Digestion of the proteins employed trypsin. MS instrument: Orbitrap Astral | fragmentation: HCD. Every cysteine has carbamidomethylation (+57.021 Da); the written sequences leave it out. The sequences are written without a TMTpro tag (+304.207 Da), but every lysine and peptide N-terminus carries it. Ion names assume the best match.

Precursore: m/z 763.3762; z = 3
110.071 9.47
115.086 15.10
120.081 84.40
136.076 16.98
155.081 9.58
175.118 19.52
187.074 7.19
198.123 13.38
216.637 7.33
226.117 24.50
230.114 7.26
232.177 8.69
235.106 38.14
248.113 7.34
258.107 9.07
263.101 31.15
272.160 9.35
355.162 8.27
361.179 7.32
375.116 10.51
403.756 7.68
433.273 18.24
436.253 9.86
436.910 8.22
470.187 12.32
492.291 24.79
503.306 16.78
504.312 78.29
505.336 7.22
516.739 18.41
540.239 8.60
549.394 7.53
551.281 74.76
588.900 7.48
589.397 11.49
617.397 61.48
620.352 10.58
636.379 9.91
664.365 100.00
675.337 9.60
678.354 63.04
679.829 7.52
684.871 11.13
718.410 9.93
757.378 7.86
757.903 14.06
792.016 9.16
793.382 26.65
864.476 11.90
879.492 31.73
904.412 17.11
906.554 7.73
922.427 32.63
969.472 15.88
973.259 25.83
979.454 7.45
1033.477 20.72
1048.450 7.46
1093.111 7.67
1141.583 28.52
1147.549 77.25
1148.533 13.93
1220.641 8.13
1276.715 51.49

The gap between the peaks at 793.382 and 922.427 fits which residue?
Taking the difference yields 129.045, in agreement with glutamate (E), residue mass 129.043.

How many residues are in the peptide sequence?
17 residues.

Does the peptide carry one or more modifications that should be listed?
No, there is none to report.

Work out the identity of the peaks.
- y(1) +R, 175.12
- y(4) +LGF, 492.29
- y(6) +GE, 678.35
- y(7) +D, 793.38
- y(8) +E, 922.43
- y(10) +PQ, 1147.55
- b(1) +Q, 433.27
- b(2) +A, 504.31
- b(3) +L, 617.40
- b(5) +FD, 879.49
- b(7) +FD, 1141.58
- y(8)-H2O, 904.41
- y(9)-NH3, 1033.48
- y(9)-H2O^2+, 516.74
- b(8)-H2O, 1220.64
- a(3), 589.40
- precursor-H2O^3+, 757.38
- internal PQ-CO, 198.12
- internal PQ, 226.12
- internal QE-CO, 230.11
- internal FD-CO, 235.11
- internal QE, 258.11
- internal FD, 263.10
- internal PQE, 355.16
- internal DPQE, 470.19
- Imm-F, 120.08

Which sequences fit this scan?
  QALFDFDPQEDGELGFR [near certain, 99%]